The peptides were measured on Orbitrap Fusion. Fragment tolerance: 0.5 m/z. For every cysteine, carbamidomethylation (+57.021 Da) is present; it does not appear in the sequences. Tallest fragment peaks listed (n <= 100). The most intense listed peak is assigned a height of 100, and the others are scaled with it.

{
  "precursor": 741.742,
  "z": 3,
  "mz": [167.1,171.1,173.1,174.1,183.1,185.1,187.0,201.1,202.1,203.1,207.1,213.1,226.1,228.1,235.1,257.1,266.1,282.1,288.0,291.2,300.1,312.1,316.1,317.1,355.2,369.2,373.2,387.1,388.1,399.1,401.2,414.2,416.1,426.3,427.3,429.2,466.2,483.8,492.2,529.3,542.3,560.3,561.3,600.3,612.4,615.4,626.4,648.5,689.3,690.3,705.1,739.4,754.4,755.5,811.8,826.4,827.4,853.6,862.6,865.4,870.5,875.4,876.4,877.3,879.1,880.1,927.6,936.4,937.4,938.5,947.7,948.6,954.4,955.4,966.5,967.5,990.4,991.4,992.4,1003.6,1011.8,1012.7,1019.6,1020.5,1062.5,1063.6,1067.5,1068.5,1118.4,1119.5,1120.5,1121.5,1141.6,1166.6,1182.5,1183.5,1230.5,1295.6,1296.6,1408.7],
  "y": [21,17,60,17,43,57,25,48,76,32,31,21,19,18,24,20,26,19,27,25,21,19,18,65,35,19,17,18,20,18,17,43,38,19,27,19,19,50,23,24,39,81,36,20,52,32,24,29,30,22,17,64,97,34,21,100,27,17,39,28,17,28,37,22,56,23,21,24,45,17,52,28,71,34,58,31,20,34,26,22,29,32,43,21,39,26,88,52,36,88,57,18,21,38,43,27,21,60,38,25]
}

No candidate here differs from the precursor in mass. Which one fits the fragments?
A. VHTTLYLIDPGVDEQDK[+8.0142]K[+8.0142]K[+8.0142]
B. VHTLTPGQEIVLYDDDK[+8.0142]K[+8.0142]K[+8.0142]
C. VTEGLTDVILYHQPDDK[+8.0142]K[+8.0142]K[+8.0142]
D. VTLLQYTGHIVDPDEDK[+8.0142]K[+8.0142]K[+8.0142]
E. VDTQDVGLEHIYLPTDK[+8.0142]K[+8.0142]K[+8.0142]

Candidate C.

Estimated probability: 0.99
Fragment annotation:
173.1 a2+
183.1 b2-H2O+
201.1 b2+
291.2 y2+
312.1 b3-H2O+
369.2 b4-H2O+
387.1 b4+
427.3 y3+
542.3 y4+
648.5 y10++
705.1 y11++
754.4 y6+
755.5 y6+ 13C
811.8 y13++
853.6 y14-H2O++
862.6 y14++
865.4 y7-NH3+
947.7 y16++
1019.6 y8+
1020.5 y8+ 13C
1062.5 y18++
1182.5 y9+
1183.5 y9+ 13C
1295.6 y10+
1296.6 y10+ 13C
1408.7 y11+